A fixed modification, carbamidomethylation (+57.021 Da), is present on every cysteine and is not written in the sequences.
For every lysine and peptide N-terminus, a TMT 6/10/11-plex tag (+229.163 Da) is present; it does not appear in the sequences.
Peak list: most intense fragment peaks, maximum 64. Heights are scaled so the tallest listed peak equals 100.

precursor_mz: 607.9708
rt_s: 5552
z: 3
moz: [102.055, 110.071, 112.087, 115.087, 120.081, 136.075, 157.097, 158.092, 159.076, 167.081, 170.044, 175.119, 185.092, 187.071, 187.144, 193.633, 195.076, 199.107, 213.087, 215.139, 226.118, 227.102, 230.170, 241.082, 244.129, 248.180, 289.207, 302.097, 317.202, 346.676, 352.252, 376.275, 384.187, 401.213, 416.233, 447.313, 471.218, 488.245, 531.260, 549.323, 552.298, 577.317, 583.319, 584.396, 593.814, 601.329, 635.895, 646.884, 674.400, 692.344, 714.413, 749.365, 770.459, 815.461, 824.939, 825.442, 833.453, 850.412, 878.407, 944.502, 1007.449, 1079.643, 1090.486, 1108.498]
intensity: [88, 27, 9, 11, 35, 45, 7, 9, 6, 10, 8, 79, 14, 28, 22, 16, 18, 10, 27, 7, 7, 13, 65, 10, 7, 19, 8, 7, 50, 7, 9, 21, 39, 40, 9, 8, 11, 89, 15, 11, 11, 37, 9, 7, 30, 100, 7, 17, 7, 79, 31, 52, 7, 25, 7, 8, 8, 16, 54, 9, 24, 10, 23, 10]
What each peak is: y1 at 175.12; y3 at 401.21; y4 at 488.25; y5 at 601.33; y6 at 714.41; y7 at 815.46; y8 at 944.50; b1 at 317.20; b3 at 577.32; b4 at 692.34; b5 at 749.37; b6 at 878.41; b7 at 1007.45; b8 at 1108.50; y1-NH3 at 158.09; y3-NH3 at 384.19; y4-NH3 at 471.22; y5-H2O at 583.32; b8-H2O at 1090.49; a1 at 289.21; a3 at 549.32; a6 at 850.41; internal-SP-CO at 157.10; internal-GE-CO at 159.08; internal-SP-H2O at 167.08; internal-SP at 185.09; internal-GE at 187.07; internal-TL-CO at 187.14; internal-PE-CO at 199.11; internal-TL at 215.14; internal-PE at 227.10; internal-DGE at 302.10; E immonium at 102.06; R-NH3 immonium at 112.09; Y immonium at 136.08; cleaved tag at 230.17
ID: SPYDGEETLLSPER
Probability correct: 99%
Other possibilities: nothing close
Elemental formula: C76[13C]4H125N18[15N]O29 | Calculated monoisotopic mass: 1820.8995 Da | Bonds covered: 11 of 13 | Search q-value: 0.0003 | Protein: Queuine tRNA-ribosyltransferase catalytic subunit 1 (Qtrt1, Q9JMA2) | Taxon: Mus musculus

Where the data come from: The specimen is from Mus musculus. Recorded for this sample: material: primary lung fibroblasts; tmt channels: control, hypoosmotic, hyperosmotic, low temperature, high temperature (duplicates) mixed in one run. The peptides result from digestion with trypsin. Peptides were fragmented with HCD and the spectra were recorded on Q Exactive.